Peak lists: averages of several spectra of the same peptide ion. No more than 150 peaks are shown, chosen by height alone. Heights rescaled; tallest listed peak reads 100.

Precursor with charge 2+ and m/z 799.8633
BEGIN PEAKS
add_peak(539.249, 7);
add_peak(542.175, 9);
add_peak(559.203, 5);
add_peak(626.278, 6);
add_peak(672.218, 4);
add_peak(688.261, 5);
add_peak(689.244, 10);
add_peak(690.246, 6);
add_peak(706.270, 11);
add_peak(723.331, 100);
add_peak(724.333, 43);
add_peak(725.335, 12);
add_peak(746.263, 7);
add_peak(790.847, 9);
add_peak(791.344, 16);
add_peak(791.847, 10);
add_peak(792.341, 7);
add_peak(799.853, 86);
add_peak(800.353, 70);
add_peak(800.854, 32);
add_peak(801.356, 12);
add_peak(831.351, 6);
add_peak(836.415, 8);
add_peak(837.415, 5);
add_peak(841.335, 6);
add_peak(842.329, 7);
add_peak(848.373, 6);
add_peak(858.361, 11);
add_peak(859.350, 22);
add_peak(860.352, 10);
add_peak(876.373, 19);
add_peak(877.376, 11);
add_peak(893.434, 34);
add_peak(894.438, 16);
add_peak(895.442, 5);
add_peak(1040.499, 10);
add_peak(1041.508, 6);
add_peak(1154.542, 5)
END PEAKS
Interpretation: GTGDNNFGLPSGSYGR, 0.90
Modified residues: none
Formula: C67H99N21O25
Assigned peaks:
* 723.331 = y7
* 799.853 = precursor++
* 800.353 = precursor++ isotope
* 724.333 = y7 isotope
* 893.434 = y9
* 800.854 = precursor++ 2nd isotope
* 859.350 = b9-NH3
* 876.373 = b9
* 791.344 = precursor-NH3++
* 894.438 = y9 isotope
* 725.335 = y7 2nd isotope
* 801.356 = precursor++ 3rd isotope
* 706.270 = b7
* 877.376 = b9 isotope
* 858.361 = b9-H2O
* 689.244 = b7-NH3
* 1040.499 = y10
* 860.352 = b9-NH3 isotope
* 791.847 = precursor-NH3++ isotope
* 542.175 = b6-NH3
* 790.847 = precursor-H2O++
* 836.415 = y8
* 746.263 = b8-NH3
* 539.249 = y5
* 792.341 = precursor-NH3++ 2nd isotope
* 626.278 = y6
* 848.373 = a9
* 1041.508 = y10 isotope
* 690.246 = b7-NH3 isotope
* 559.203 = b6
* 1154.542 = y11
* 895.442 = y9 2nd isotope
* 837.415 = y8 isotope
* 688.261 = b7-H2O

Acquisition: organism=Zea mays. Fragmentation = CID.